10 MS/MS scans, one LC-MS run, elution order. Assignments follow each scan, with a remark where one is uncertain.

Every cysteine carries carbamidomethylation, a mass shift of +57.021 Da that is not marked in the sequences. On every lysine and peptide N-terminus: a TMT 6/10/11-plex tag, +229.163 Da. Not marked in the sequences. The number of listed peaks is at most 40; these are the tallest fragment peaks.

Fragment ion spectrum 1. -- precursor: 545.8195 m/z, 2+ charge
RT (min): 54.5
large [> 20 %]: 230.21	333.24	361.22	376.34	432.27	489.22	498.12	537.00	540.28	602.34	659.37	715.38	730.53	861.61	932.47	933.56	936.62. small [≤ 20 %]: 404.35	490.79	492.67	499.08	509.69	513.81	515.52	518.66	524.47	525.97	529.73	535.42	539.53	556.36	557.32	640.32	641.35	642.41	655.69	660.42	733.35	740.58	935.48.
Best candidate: unidentified
Precursor neutral mass: 1089.624 Da

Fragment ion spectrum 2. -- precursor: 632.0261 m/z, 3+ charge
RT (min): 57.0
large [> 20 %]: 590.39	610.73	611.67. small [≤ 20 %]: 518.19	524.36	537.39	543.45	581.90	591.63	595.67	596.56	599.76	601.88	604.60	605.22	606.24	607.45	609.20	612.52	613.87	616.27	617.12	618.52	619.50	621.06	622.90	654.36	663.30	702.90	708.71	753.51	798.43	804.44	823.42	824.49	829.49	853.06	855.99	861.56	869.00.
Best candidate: not identified
Precursor neutral mass: 1893.056 Da

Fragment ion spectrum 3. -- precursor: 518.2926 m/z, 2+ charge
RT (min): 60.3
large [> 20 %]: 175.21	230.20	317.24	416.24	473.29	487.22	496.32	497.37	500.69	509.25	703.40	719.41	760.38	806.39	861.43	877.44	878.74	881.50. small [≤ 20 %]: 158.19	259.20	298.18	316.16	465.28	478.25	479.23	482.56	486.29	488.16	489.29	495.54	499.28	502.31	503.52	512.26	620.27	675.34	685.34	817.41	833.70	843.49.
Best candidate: SVTWGTR, 90%
Precursor error: -0.5 ppm
Explained intensity: 39%
Backbone bonds with an ion: 5 of 6
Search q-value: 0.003
Protein: EGF-like domain-containing protein (PAPYR_5007, A0ABQ8UNW8)
Precursor neutral mass: 1034.571 Da
Matched peaks: 175.21 (y1) | 316.16 (y3-NH3) | 317.24 (b1) | 416.24 (b2) | 489.29 (a3) | 499.28 (b3-H2O) | 502.31 (y4-NH3) | 509.25 (parent-H2O^2+) | 620.27 (y5) | 685.34 (b4-H2O) | 703.40 (b4) | 719.41 (y6) | 760.38 (b5) | 843.49 (b6-H2O) | 861.43 (b6)

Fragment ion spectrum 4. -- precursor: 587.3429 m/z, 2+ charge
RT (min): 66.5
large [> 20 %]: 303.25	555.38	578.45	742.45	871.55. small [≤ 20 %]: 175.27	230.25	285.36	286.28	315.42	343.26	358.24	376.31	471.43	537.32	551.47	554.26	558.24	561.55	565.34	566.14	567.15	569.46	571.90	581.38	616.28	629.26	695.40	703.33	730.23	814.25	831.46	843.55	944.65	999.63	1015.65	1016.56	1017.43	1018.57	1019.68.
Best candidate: IQSALEQR, 98%
Precursor error: -0.3 ppm
Explained intensity: 60%
Backbone bonds with an ion: 7 of 7
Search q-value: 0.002
Protein: General transcriptional corepressor trfA (PAPYR_2275, A0ABQ8UPZ8)
Precursor neutral mass: 1172.671 Da
Matched peaks: 175.27 (y1) | 286.28 (y2-NH3) | 303.25 (y2) | 315.42 (a1) | 343.26 (b1) | 471.43 (b2) | 558.24 (b3) | 578.45 (parent-H2O^2+) | 616.28 (y5) | 629.26 (b4) | 703.33 (y6) | 742.45 (b5) | 831.46 (y7) | 843.55 (a6) | 871.55 (b6) | 999.63 (b7)

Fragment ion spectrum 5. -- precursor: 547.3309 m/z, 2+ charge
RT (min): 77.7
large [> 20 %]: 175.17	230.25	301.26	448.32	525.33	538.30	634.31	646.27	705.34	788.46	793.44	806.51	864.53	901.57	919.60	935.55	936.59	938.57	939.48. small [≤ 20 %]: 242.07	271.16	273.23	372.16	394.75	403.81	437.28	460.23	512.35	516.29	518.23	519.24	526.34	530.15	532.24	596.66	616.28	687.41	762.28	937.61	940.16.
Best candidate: AFVSATIR, 90%
Precursor error: -2.0 ppm
Explained intensity: 56%
Backbone bonds with an ion: 6 of 7
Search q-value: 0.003
Protein: AP-3 complex subunit beta (PAPYR_3863, A0ABQ8URH9)
Precursor neutral mass: 1092.647 Da
Matched peaks: 175.17 (y1) | 271.16 (y2-NH3) | 273.23 (a1) | 301.26 (b1) | 372.16 (y3-NH3) | 448.32 (b2) | 460.23 (y4) | 519.24 (a3) | 538.30 (parent-H2O^2+) | 634.31 (b4) | 687.41 (b5-H2O) | 705.34 (b5) | 788.46 (b6-H2O) | 793.44 (y7) | 806.51 (b6) | 901.57 (b7-H2O) | 919.60 (b7)

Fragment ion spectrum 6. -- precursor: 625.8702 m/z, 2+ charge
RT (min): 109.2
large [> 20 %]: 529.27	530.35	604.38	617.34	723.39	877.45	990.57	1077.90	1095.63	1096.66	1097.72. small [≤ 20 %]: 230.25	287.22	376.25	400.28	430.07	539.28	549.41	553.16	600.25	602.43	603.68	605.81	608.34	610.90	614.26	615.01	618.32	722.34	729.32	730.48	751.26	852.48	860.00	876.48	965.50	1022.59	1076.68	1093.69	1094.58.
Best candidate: GLEVTFLSR, 80%
Precursor neutral mass: 1249.726 Da
Matched peaks: 287.22 (b1) | 400.28 (b2) | 529.27 (b3) | 617.34 (parent-H2O^2+) | 722.34 (y6) | 729.32 (b5) | 876.48 (b6) | 1076.68 (b8)

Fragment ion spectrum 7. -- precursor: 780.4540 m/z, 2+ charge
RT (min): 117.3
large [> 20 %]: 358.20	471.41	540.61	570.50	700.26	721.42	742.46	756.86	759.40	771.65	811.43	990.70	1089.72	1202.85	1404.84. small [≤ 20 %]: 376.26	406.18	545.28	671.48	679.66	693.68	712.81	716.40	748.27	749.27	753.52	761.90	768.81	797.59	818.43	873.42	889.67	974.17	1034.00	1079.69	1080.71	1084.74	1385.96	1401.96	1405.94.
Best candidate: none found
Precursor neutral mass: 1558.893 Da

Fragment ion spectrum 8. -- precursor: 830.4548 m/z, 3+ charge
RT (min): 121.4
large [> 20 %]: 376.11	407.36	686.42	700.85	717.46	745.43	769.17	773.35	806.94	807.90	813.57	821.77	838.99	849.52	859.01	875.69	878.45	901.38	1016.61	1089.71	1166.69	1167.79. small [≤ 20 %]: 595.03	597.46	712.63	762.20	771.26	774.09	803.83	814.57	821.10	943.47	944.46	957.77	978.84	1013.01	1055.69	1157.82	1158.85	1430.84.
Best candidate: ATLEEAGMRPDVDLWTVK, 90%
Precursor error: +1.0 ppm
Explained intensity: 37%
Backbone bonds with an ion: 8 of 17
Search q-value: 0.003
Protein: Phosphatidylinositol 3-kinase 1 (PAPYR_272, A0ABQ8UWS0)
Precursor neutral mass: 2488.343 Da
Matched peaks: 376.11 (y1) | 595.03 (b9^2+) | 700.85 (b11^2+) | 745.43 (y4-NH3 or a5) | 762.20 (y4) | 773.35 (b5) | 807.90 (b13^2+) | 859.01 (y13^2+) | 875.69 (y5) | 901.38 (b7) | 957.77 (b15^2+) | 1089.71 (y7)

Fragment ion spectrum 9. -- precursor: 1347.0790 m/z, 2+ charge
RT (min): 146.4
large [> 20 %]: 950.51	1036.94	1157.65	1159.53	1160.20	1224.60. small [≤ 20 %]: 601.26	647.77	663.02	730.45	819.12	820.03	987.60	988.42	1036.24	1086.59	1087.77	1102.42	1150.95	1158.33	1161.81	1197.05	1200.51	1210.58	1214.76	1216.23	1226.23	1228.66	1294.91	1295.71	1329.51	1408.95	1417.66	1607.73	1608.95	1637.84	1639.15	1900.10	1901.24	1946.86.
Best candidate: EELEQEVAHLDDFDGDMDEPM, 95%
Precursor error: +2.8 ppm
Explained intensity: 28%
Backbone bonds with an ion: 8 of 20
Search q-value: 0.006
Protein: 26S proteasome non-ATPase regulatory subunit 3 (PAPYR_5327, A0ABQ8UKQ9)
Precursor neutral mass: 2692.143 Da
Matched peaks: 601.26 (b3) | 730.45 (b4) | 950.51 (b14^2+) | 987.60 (b6) | 1086.59 (b7) | 1087.77 (b7 isotope) | 1157.65 (b8) | 1294.91 (b9) | 1607.73 (y14) | 1637.84 (b12) | 1900.10 (b14) | 1946.86 (y17-NH3)

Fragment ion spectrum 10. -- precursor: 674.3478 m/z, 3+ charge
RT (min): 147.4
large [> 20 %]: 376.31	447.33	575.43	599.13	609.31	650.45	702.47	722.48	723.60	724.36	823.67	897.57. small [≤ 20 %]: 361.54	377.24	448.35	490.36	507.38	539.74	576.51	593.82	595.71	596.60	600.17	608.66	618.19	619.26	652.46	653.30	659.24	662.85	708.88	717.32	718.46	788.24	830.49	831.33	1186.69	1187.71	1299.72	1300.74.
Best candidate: FDSSEFEDLFQAK, 99%
Precursor error: +1.0 ppm
Explained intensity: 48%
Backbone bonds with an ion: 5 of 12
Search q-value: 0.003
Protein: Actin binding protein (PAPYR_1004, A0ABQ8UXS3)
Precursor neutral mass: 2020.022 Da
Matched peaks: 376.31 (y1) | 447.33 (y2) | 448.35 (y2 isotope) | 575.43 (y3) | 576.51 (y3 isotope) | 593.82 (b8^2+) | 650.45 (b9^2+) | 722.48 (y4) | 788.24 (b11^2+) | 823.67 (b12^2+) | 1299.72 (b9) | 1300.74 (b9 isotope)

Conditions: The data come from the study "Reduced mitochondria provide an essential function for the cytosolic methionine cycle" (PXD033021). The sample is from Paratrimastix pyriformis. Digest: trypsin. Setup: Orbitrap Fusion, CID. Fragment masses are of low resolution, good to about 0.5 m/z.